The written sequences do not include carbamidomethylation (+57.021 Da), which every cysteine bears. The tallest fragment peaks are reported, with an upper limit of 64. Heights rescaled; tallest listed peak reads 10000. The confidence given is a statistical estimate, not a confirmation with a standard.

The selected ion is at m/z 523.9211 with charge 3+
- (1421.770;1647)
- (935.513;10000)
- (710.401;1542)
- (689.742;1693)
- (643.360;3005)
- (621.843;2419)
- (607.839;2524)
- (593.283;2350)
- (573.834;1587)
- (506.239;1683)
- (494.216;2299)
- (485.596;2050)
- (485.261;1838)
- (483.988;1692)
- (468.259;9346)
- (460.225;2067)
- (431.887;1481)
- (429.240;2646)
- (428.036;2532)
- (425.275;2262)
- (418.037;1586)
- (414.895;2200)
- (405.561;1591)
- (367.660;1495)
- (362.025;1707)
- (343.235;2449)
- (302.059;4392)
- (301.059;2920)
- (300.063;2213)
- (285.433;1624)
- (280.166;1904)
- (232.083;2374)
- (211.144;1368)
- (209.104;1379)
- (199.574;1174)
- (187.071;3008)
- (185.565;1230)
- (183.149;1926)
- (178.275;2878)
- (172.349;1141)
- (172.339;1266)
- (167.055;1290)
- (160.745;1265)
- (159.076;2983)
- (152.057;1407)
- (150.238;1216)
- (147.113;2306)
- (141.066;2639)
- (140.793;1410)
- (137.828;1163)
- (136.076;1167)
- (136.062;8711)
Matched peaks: no ion series assigned
Sequence: unidentified

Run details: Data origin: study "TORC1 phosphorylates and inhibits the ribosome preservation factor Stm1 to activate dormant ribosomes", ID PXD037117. Species listed for the study: Saccharomyces cerevisiae and Homo sapiens. Recorded for this sample: extract: phosphopeptides (Fe(III)-IMAC enrichment). Instrument of acquisition: Orbitrap Fusion Lumos.